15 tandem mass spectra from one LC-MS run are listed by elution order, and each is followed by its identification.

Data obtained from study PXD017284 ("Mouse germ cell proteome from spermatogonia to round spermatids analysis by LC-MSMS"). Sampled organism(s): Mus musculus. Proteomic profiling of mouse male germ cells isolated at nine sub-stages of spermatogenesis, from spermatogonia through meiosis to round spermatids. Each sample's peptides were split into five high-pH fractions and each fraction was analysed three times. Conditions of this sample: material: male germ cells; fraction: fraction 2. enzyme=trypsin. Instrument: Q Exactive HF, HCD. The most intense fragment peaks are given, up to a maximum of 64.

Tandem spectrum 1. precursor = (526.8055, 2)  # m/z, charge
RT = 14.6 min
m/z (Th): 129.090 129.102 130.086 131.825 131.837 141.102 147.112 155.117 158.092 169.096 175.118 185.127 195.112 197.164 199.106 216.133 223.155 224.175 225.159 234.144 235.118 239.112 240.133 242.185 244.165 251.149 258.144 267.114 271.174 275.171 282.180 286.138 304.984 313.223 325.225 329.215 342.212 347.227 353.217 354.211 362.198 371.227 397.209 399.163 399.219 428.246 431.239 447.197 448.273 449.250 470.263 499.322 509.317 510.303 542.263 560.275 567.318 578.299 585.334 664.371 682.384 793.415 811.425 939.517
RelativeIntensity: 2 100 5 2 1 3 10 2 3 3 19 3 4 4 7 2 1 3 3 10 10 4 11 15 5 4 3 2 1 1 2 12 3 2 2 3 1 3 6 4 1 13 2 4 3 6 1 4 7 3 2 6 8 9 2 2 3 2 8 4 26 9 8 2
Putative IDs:
1. LKEPHTISK (99%)
Elemental formula: C47H81N13O14; Monoisotopic mass: 1051.6026 Da; Backbone bonds with an ion: 8 of 8; Species: Mus musculus
Fragment matches: y1 +K (147.112) | y2 +S (234.144) | y3 +I (347.227) | y4 +T (448.273) | y5 +H (585.334) | y6 +P (682.384) | y7 +E (811.425) | y8 +K (939.517) | y8(2+) (470.263) | b2 +LK (242.185) | b3 +E (371.227) | y1-H2O (129.102) | y1-NH3 (130.086) | y2-H2O (216.133) | y3-H2O (329.215) | y5-H2O (567.318) | y6-H2O (664.371) | y7-H2O (793.415) | y7-H2O(2+) (397.209) | b2-H2O (224.175) | b2-NH3 (225.159) | b3-H2O (353.217) | int(PHTI) (449.250)

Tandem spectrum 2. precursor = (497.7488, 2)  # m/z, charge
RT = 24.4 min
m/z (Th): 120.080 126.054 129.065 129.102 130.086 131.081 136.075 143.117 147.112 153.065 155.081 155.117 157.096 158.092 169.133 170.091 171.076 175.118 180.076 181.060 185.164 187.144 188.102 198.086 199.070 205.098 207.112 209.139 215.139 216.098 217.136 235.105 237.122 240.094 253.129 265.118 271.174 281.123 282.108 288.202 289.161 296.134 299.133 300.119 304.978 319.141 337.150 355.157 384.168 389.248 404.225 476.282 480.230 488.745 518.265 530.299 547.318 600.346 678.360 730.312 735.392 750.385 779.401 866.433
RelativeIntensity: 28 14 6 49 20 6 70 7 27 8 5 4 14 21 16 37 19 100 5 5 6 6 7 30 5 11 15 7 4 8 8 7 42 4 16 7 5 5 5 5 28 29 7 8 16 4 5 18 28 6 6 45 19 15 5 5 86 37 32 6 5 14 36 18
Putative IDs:
1. QSTMASTLR (99%)
Elemental formula: C39H71N13O15S; Monoisotopic mass: 993.4913 Da; Backbone bonds with an ion: 8 of 8; Species: Mus musculus
Fragment matches: y1 +R (175.118) | y2 +L (288.202) | y3 +T (389.248) | y4 +S (476.282) | y5 +A (547.318) | y6 +M (678.360) | y7 +T (779.401) | y8 +S (866.433) | b2 +QS (216.098) | y1-NH3 (158.092) | y2-NH3 (271.174) | b2-H2O (198.086) | b2-NH3 (199.070) | b3-H2O (299.133) | b3-NH3 (300.119) | a2 (188.102) | precursor-H2O(2+) (488.745)

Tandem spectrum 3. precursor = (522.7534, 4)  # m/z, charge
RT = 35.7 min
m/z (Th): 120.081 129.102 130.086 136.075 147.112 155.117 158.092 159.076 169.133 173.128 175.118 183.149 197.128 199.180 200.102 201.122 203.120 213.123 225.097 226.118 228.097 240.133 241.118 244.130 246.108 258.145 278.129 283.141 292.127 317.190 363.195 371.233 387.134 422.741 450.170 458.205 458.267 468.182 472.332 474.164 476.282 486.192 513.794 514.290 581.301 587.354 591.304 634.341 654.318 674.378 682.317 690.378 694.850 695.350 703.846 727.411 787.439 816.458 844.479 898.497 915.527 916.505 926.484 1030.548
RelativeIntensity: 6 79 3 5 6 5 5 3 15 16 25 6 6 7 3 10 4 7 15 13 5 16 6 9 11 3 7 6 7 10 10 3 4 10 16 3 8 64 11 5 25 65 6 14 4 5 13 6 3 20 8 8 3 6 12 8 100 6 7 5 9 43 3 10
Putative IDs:
1. HSSSSPVSGTMDKPVDLSTR (99%)
Elemental formula: C85H142N26O33S; Monoisotopic mass: 2086.9953 Da; Backbone bonds with an ion: 13 of 19; Species: Mus musculus
Fragment matches: y1 +R (175.118) | y3 +ST (363.195) | y4 +L (476.282) | y5 +D (591.304) | y6 +V (690.378) | y7 +P (787.439) | y8 +K (915.527) | y8(2+) (458.267) | y9 +D (1030.548) | y10(2+) +M (581.301) | y13(2+) +SGT (703.846) | b2 +HS (225.097) | b5 +SSS (486.192) | b6(2+) +P (292.127) | b7 +V (682.317) | y1-NH3 (158.092) | y8-NH3 (898.497) | y13-H2O(2+) (694.850) | y13-NH3(2+) (695.350) | b5-H2O (468.182) | a7 (654.318) | int(GT) (159.076) | int(PV-CO) (169.133) | int(LS-CO) (173.128) | int(PV) (197.128) | int(LS) (201.122) | int(SGT-H2O) (228.097) | int(DK) (244.130) | int(SGT) (246.108)

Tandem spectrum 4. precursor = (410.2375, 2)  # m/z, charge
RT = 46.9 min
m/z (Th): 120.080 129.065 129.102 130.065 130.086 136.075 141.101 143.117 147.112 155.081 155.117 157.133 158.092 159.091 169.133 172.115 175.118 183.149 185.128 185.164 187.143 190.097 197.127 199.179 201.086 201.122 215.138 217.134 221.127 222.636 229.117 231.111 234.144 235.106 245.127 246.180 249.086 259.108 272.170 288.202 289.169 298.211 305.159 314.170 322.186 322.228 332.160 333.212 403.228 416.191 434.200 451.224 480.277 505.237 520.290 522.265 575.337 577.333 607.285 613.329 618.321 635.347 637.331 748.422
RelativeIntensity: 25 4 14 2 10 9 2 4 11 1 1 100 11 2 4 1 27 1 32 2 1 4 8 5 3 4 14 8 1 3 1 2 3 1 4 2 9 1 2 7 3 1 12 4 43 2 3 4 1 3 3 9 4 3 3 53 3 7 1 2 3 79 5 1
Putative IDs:
1. AIIAEFR (99%)
Elemental formula: C38H62N10O10; Monoisotopic mass: 818.4650 Da; Backbone bonds with an ion: 5 of 6; Species: Mus musculus
Fragment matches: y1 +R (175.118) | y2 +F (322.186) | y3 +E (451.224) | y4 +A (522.265) | y5 +I (635.347) | b2 +AI (185.128) | b3 +I (298.211) | y1-NH3 (158.092) | y2-NH3 (305.159) | y3-NH3 (434.200) | y4-NH3 (505.237) | y5-NH3 (618.321) | b5-H2O (480.277) | a2 (157.133) | int(AE) (201.086) | int(IAE) (314.170) | imm(F) (120.080)

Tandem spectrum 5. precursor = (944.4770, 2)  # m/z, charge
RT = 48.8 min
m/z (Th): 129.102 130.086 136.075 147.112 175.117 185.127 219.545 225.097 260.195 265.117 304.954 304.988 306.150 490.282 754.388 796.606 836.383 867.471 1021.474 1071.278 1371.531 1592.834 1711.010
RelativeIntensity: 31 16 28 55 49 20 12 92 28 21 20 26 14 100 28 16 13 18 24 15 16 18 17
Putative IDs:
1. HSAGQQNLNAITYETLK (90%)
Elemental formula: C81H130N24O28; Monoisotopic mass: 1886.9486 Da; Backbone bonds with an ion: 8 of 16; Species: Mus musculus
Fragment matches: y1 +K (147.112) | y2 +L (260.195) | y4 +ET (490.282) | y6 +TY (754.388) | y7 +I (867.471) | y14 (1592.834) | b2 +HS (225.097) | b8 (836.383) | b10 +NA (1021.474) | y1-H2O (129.102) | y1-NH3 (130.086) | int(AI) (185.127) | int(TY) (265.117) | imm(Y) (136.075)

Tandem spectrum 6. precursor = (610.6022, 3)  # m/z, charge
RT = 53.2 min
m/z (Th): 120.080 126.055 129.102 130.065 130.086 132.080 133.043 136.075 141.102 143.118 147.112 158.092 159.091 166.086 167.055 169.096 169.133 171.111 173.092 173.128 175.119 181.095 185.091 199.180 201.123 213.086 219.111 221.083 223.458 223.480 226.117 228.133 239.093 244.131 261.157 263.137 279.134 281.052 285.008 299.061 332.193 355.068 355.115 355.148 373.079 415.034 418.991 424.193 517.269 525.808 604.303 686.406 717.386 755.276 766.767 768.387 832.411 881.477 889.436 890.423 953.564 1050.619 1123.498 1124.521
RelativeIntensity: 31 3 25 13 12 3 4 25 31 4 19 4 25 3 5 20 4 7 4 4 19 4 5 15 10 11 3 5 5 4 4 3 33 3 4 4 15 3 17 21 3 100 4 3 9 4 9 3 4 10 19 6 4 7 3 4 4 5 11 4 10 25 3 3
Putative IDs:
1. HAPMGTC(cam)WGDISENVR (90%)
Elemental formula: C76H116N24O25S2; Monoisotopic mass: 1828.7985 Da; Backbone bonds with an ion: 6 of 15; Species: Mus musculus
Fragment matches: y1 +R (175.119) | y4 +ENV (517.269) | y5 +S (604.303) | y6 +I (717.386) | y7 +D (832.411) | y8 +G (889.436) | y1-NH3 (158.092) | imm(C(cam)) (133.043) | imm(W) (159.091)

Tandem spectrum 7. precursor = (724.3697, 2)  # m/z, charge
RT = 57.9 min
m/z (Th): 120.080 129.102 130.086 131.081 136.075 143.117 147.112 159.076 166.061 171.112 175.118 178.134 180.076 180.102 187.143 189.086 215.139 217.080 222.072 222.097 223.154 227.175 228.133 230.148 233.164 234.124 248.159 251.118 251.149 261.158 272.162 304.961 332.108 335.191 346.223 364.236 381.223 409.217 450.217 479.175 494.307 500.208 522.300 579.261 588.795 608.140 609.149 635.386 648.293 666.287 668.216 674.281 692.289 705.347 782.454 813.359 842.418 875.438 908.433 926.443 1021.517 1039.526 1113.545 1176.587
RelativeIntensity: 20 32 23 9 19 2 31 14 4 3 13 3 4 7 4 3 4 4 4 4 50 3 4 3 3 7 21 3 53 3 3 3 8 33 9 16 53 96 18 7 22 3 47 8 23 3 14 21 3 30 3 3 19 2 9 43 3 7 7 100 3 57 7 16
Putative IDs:
1. SALHILFSEDSTK (99%)
Elemental formula: C64H102N16O22; Monoisotopic mass: 1446.7355 Da; Backbone bonds with an ion: 11 of 12; Species: Mus musculus
Fragment matches: y1 +K (147.112) | y2 +T (248.159) | y3 +S (335.191) | y4 +D (450.217) | y5 +E (579.261) | y6 +S (666.287) | y7 +F (813.359) | y8 +L (926.443) | y9 +I (1039.526) | y10 +H (1176.587) | y10(2+) (588.795) | b2 +SA (159.076) | b3 +L (272.162) | b4 +H (409.217) | b5 +I (522.300) | b6 +L (635.386) | b7 +F (782.454) | b10 +SED (1113.545) | y1-H2O (129.102) | y1-NH3 (130.086) | y2-H2O (230.148) | y8-H2O (908.433) | y9-H2O (1021.517) | a2 (131.081) | a4 (381.223) | a5 (494.307) | int(ST) (189.086) | int(SE) (217.080) | int(LH-CO) (223.154) | int(IL) (227.175) | int(LF-CO) (233.164) | int(LH) (251.149) | int(LF) (261.158) | int(SED) (332.108) | int(FSED) (479.175) | imm(F) (120.080)

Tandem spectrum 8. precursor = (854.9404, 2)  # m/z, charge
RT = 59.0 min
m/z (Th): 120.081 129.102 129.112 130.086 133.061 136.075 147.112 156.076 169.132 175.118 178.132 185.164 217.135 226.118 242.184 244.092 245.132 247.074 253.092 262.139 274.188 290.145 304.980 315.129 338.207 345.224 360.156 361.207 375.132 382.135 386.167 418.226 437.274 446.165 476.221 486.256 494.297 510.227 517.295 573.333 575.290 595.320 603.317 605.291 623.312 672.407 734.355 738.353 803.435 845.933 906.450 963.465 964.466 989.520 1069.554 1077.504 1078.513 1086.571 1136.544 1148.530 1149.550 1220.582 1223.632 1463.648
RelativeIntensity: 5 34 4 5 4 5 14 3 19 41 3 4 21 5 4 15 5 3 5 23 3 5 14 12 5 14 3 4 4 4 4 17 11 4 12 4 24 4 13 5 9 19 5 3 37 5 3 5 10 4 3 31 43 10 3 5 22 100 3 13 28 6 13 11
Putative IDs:
1. LKEDHPWMVVEGIR (98%)
Elemental formula: C77H121N21O21S; Monoisotopic mass: 1707.8767 Da; Backbone bonds with an ion: 9 of 13; Species: Mus musculus
Fragment matches: y1 +R (175.118) | y3 +GI (345.224) | y5 +VE (573.333) | y6 +V (672.407) | y7 +M (803.435) | y8 +W (989.520) | y9 +P (1086.571) | y10 +H (1223.632) | y12(2+) +ED (734.355) | b2 +LK (242.184) | b4 +ED (486.256) | b5 +H (623.312) | b7 +PW (906.450) | b9 +MV (1136.544) | y9-NH3 (1069.554) | y10-H2O(2+) (603.317) | a5 (595.320) | precursor-H2O(2+) (845.933) | int(EDH) (382.135) | int(KEDH) (510.227) | imm(R) (129.112)
Likely interfering peptide: IMDQAANPQYVWDR/2 at m/z 853.90, with b2 (245.132) | y2 (290.145) | b3 (360.156) | y3 (476.221) | y4 (575.290) | y5 (738.353) | y7 (963.465) | y8 (1077.504)

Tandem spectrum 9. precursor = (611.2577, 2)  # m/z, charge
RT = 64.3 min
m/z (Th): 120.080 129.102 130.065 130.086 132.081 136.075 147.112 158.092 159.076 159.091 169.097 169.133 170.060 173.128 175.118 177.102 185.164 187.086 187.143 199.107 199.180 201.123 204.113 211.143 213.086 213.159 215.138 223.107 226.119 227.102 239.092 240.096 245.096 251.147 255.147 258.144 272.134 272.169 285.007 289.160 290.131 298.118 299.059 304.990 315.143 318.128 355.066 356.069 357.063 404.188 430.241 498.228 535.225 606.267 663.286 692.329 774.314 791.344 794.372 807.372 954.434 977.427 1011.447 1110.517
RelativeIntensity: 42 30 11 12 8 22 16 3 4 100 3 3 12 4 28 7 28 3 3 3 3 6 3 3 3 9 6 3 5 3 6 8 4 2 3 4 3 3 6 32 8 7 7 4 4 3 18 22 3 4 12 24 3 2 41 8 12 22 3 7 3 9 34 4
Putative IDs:
1. (ac)-AMWQGAMDNR (99%)
Elemental formula: C50H76N16O16S2; Monoisotopic mass: 1220.5067 Da; Backbone bonds with an ion: 8 of 9; Species: Mus musculus
Fragment matches: y1 +R (175.118) | y2 +N (289.160) | y3 +D (404.188) | y4 +M (535.225) | y5 +A (606.267) | y6 +G (663.286) | y7 +Q (791.344) | y8 +W (977.427) | b2 +(ac)-AM (245.096) | y1-NH3 (158.092) | y2-NH3 (272.134) | y7-NH3 (774.314) | imm(W) (159.091)

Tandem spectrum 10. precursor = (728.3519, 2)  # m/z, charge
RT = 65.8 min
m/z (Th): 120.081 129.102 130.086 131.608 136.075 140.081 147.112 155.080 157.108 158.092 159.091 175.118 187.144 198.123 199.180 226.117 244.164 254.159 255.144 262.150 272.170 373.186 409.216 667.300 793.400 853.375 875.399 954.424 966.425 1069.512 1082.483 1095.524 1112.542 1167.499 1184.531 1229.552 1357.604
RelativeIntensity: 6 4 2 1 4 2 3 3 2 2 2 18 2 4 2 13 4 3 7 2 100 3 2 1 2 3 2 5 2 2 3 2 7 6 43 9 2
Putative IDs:
1. RGFGFVEFEDPR (90%)
Elemental formula: C67H94N18O19; Monoisotopic mass: 1454.6943 Da; Backbone bonds with an ion: 5 of 11; Species: Mus musculus
Fragment matches: y1 +R (175.118) | y2 +P (272.170) | y9 (1095.524) | b7 (793.400) | b9 +FE (1069.512) | b10 +D (1184.531) | y1-H2O (157.108) | y1-NH3 (158.092) | y2-H2O (254.159) | y2-NH3 (255.144) | b10-NH3 (1167.499) | imm(F) (120.081)

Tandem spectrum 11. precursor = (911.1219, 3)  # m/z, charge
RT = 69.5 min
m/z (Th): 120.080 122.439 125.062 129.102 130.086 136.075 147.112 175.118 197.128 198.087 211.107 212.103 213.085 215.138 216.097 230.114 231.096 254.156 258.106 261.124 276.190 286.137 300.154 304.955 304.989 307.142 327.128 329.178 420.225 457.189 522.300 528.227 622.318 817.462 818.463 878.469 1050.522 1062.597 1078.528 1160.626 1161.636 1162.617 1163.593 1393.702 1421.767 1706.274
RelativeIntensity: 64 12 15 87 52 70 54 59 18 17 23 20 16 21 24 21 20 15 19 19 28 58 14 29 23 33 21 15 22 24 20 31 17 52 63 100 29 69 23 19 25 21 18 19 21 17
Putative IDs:
1. RPPPSSVNTGGITEIM(ox)AEGGELEFVK (90%)
Elemental formula: C118H191N31O41S; Monoisotopic mass: 2730.3534 Da; Backbone bonds with an ion: 10 of 25; Species: Mus musculus
Fragment matches: y1 +K (147.112) | y3(2+) +FV (197.128) | y4 +E (522.300) | y8 (878.469) | y10 +AE (1078.528) | b2 +RP (254.156) | b6 (622.318) | b11 (1050.522) | b12 +I (1163.593) | b14 +TE (1393.702) | y1-H2O (129.102) | y1-NH3 (130.086) | int(TGG-H2O) (198.087) | int(TGG) (216.097) | int(AEG) (258.106) | int(GEL) (300.154) | int(TGGI) (329.178) | imm(F) (120.080)

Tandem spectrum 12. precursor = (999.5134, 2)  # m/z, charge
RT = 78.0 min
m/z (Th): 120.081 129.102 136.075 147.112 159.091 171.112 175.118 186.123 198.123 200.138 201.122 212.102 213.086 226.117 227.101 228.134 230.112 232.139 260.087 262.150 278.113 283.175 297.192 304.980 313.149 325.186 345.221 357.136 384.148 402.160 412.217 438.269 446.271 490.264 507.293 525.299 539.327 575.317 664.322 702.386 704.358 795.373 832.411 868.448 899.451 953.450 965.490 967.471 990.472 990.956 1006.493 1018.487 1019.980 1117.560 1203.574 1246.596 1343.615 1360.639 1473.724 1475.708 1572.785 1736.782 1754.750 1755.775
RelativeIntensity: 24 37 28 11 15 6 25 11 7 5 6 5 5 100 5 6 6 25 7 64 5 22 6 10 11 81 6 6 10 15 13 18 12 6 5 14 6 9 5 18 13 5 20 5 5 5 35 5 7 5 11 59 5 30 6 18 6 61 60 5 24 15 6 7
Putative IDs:
1. LSPQVINEVWQEETIGR (99%)
Elemental formula: C88H140N24O29; Monoisotopic mass: 1997.0218 Da; Backbone bonds with an ion: 14 of 16; Species: Mus musculus
Fragment matches: y1 +R (175.118) | y2 +G (232.139) | y3 +I (345.221) | y4 +T (446.271) | y5 +E (575.317) | y6 +E (704.358) | y7 +Q (832.411) | y8 +W (1018.487) | y9 +V (1117.560) | y10 +E (1246.596) | y11 +N (1360.639) | y12 +I (1473.724) | y13 +V (1572.785) | y15(2+) +PQ (899.451) | b2 +LS (201.122) | b5 +PQV (525.299) | y11-NH3 (1343.615) | b5-H2O (507.293) | int(SPQ) (313.149) | int(PQV) (325.186) | int(SPQV) (412.217) | int(PQVI) (438.269) | imm(W) (159.091)

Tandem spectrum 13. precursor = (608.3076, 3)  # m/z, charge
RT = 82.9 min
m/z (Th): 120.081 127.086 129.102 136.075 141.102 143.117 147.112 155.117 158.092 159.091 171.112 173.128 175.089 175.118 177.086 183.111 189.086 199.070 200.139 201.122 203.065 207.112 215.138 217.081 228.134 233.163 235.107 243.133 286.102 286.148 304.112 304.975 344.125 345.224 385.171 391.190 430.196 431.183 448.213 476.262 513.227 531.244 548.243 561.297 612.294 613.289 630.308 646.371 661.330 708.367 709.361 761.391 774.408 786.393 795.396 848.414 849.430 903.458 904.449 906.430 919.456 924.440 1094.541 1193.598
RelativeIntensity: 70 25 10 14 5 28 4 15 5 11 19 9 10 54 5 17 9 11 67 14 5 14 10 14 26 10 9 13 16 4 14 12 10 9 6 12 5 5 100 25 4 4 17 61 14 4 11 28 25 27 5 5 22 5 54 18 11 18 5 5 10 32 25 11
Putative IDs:
1. NLSDTVVGLESFIGSER (99%)
Elemental formula: C78H127N21O29; Monoisotopic mass: 1821.9109 Da; Backbone bonds with an ion: 13 of 16; Species: Mus musculus
Fragment matches: y1 +R (175.118) | y3 +SE (391.190) | y4 +G (448.213) | y5 +I (561.297) | y6 +F (708.367) | y7 +S (795.396) | y8 +E (924.440) | y10 +GL (1094.541) | y11 +V (1193.598) | b2 +NL (228.134) | b4 +SD (430.196) | b5 +T (531.244) | b6 +V (630.308) | b8 +VG (786.393) | y1-NH3 (158.092) | y2-H2O (286.148) | y4-NH3 (431.183) | y8-H2O (906.430) | b5-H2O (513.227) | b6-H2O (612.294) | b6-NH3 (613.289) | a2 (200.139) | int(GL-CO) (143.117) | int(GL) (171.112) | int(LS-CO) (173.128) | int(LS-H2O) (183.111) | int(DT-CO) (189.086) | int(DT-H2O) (199.070) | int(LS) (201.122) | int(SD) (203.065) | int(SF-CO) (207.112) | int(LE-CO) (215.138) | int(DT) (217.081) | int(SF) (235.107) | int(LE) (243.133) | int(SDT-H2O) (286.102) | int(SDT) (304.112) | imm(F) (120.081)

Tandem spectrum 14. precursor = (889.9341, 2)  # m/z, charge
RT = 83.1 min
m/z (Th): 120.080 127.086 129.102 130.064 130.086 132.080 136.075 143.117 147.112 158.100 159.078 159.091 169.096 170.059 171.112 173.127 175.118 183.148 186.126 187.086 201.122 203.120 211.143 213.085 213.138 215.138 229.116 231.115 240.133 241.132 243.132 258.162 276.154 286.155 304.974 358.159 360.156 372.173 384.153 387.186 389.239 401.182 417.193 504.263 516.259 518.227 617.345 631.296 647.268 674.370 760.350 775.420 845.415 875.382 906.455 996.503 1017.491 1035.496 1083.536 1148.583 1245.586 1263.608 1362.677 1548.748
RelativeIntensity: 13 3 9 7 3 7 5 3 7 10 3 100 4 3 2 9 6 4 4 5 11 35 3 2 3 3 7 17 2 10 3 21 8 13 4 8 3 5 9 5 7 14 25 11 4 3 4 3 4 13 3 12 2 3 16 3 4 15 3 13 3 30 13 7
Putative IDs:
1. MVWVDLEMTGLDIEK (99%)
Elemental formula: C79H127N17O25S2; Monoisotopic mass: 1777.8630 Da; Backbone bonds with an ion: 13 of 14; Species: Mus musculus
Fragment matches: y1 +K (147.112) | y2 +E (276.154) | y3 +I (389.239) | y4 +D (504.263) | y5 +L (617.345) | y6 +G (674.370) | y7 +T (775.420) | y8 +M (906.455) | y9 +E (1035.496) | y10 +L (1148.583) | y11 +D (1263.608) | y12 +V (1362.677) | y13 +W (1548.748) | b2 +MV (231.115) | b3 +W (417.193) | b4 +V (516.259) | y1-H2O (129.102) | y1-NH3 (130.086) | y9-H2O (1017.491) | y11-H2O (1245.586) | a2 (203.120) | int(GL-CO) (143.117) | int(GL) (171.112) | int(DL-CO) (201.122) | int(LE-CO) (215.138) | int(DL) (229.116) | int(LE) (243.132) | int(VW) (286.155) | int(DLE) (358.159) | int(TGLD) (387.186) | int(WVD) (401.182) | imm(W) (159.091)

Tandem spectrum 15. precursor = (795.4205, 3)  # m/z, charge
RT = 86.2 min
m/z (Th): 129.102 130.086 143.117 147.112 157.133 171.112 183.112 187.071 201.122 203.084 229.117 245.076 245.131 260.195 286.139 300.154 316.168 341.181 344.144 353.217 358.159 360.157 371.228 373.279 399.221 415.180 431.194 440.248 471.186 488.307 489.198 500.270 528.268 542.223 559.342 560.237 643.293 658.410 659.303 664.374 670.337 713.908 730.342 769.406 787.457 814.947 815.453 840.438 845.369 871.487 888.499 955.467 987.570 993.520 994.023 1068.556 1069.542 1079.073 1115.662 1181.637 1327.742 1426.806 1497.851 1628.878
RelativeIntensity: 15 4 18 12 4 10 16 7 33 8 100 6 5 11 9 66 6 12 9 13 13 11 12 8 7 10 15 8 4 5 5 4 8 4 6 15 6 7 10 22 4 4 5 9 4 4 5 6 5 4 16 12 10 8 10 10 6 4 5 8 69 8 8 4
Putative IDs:
1. LDAVEDLMAVPDKVTEVADLLK (99%)
Elemental formula: C105H178N24O36S; Monoisotopic mass: 2383.2556 Da; Backbone bonds with an ion: 19 of 21; Species: Mus musculus
Fragment matches: y1 +K (147.112) | y2 +L (260.195) | y3 +L (373.279) | y4 +D (488.307) | y5 +A (559.342) | y6 +V (658.410) | y7 +E (787.457) | y8 +T (888.499) | y9 +V (987.570) | y10 +K (1115.662) | y12 +PD (1327.742) | y12(2+) (664.374) | y13 +V (1426.806) | y13(2+) (713.908) | y14 +A (1497.851) | y15 +M (1628.878) | y15(2+) (814.947) | y16(2+) +L (871.487) | y18(2+) +ED (993.520) | b2 +LD (229.117) | b3 +A (300.154) | b4 +V (399.221) | b5 +E (528.268) | b6 +D (643.293) | y1-H2O (129.102) | y1-NH3 (130.086) | a2 (201.122) | a4 (371.228) | a5 (500.270) | int(AV-CO) (143.117) | int(AV) (171.112) | int(DA) (187.071) | int(MA) (203.084) | int(ED) (245.076) | int(LM) (245.131) | int(DAV) (286.139) | int(LMA) (316.168) | int(PDK) (341.181) | int(VED) (344.144) | int(EDL) (358.159) | int(DLM) (360.157) | int(DAVE) (415.180) | int(DLMA) (431.194) | int(VPDK) (440.248) | int(EDLM) (489.198) | int(PDKVTE) (670.337) | y15(2+) isotope (815.453) | y18(2+) isotope (994.023)